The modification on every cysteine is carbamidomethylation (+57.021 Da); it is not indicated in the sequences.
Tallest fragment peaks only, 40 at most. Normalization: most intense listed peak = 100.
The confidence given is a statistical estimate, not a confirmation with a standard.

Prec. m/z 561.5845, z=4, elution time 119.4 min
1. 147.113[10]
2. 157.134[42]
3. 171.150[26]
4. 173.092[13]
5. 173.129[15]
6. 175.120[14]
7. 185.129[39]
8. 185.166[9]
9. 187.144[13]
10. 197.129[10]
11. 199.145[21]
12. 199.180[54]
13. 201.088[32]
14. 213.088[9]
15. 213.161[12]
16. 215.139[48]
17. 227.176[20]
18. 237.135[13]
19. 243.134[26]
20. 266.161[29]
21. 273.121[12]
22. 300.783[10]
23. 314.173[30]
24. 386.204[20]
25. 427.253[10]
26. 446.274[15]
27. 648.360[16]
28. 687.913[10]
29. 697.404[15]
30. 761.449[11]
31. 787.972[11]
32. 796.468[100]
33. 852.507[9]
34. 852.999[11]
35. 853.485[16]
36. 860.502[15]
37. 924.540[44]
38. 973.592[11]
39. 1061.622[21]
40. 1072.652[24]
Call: IAELLETVTLVHKPVSLQPR, 0.90
Modifications: none; Elemental formula: C102H175N27O29; Monoisotopic mass: 2242.3049 Da; Precursor error: +1.8 ppm; Matched intensity: 33%; Cleavages seen: 9 of 19; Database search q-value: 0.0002; Order taken from the database: I1-A2, T7-V8, T9-V11, H12-K13, P14-P19
Fragment matches: 175.120 y1; 796.468 y7; 1061.622 y9; 687.913 y12++; 787.972 y14++; 852.507 y15++; 185.129 b2; 314.173 b3; 427.253 b4; 157.134 a2

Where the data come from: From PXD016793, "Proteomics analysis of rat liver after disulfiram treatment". Organism of origin: Rattus norvegicus. Sample details: strain: Sprague-Dawley; material: liver; treatment: disulfiram; dose: 100 mg/kg body weight; medium: standard diet; time: 12 weeks. Enzymatic digestion was performed using trypsin. Setup: Q Exactive, HCD.